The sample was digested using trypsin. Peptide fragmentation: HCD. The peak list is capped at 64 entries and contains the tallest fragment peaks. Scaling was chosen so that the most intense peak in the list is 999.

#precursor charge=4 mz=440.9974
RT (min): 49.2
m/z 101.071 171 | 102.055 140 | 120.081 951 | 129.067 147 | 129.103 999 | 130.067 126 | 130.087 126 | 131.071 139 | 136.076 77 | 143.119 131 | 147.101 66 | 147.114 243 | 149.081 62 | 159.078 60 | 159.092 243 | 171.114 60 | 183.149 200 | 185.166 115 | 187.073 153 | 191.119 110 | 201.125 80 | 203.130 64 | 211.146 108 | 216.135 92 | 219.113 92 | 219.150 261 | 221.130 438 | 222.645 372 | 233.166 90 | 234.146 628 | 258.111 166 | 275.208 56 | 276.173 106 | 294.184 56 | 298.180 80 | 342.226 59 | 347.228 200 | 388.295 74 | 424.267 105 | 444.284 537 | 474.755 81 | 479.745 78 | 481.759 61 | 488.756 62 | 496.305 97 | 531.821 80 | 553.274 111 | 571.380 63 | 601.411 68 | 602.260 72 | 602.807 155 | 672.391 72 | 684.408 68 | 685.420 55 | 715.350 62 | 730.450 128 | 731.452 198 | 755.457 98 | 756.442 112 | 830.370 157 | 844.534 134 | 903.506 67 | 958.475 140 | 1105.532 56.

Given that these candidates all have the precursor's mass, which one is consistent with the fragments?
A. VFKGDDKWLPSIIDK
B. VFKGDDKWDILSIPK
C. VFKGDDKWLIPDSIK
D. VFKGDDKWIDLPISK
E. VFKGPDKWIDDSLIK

Answer D: VFKGDDKWIDLPISK. Matched b and y ions by option: 3 for A, 5 for B, 4 for C, 8 for D and 1 for E.

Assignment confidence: near certain, 99%
Interpreted peaks: 129.103 is y1-H2O; 120.081 is imm. F; 234.146 is y2; 444.284 is y4; 222.645 is y4²⁺; 219.150 is a2; 147.114 is y1; 159.092 is imm. W; 183.149 is int(LP-CO); 347.228 is y3; 602.807 is b10²⁺; 958.475 is b8-H2O; 130.087 is y1-NH3; 211.146 is int(LP); 276.173 is int(FK); 216.135 is y2-H2O; 201.125 is int(IS); 298.180 is int(PIS); 479.745 is b8-H2O²⁺; 672.391 is y6; 488.756 is b8²⁺